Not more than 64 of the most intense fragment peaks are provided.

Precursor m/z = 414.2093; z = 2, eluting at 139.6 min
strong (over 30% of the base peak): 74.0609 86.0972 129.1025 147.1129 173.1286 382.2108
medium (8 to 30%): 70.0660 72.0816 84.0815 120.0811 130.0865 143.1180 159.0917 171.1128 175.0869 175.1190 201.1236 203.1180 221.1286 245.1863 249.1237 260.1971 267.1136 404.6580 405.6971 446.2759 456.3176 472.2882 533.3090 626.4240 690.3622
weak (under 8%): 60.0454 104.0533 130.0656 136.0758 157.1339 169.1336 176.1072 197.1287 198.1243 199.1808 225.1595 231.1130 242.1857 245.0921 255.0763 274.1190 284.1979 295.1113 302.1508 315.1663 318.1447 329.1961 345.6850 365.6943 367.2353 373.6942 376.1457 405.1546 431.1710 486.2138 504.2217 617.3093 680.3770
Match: M(ox)FSSALR [strong, 95%]
Modified residues: oxidation on M1
Precursor error: +4.0 ppm
Intensity explained: 35%
Bonds covered: 4 of 6
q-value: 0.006
Fragment assignments:
175.12 → y1
446.28 → y4
533.31 → y5
680.38 → y6
295.11 → b2
231.11 → b2-CH4SO
318.14 → b3-CH4SO
267.11 → a2
382.21 → parent-CH4SO++
405.70 → parent-NH3++
60.05 → imm(S)
86.10 → imm(L/I)
104.05 → imm(M)
120.08 → imm(F)

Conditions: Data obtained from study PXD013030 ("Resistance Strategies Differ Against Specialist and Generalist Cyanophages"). Experimental condition: organism: Synechococcus; treatment: cyanophage infection. Digestion: trypsin. Instrument: Q Exactive (fragmentation by HCD).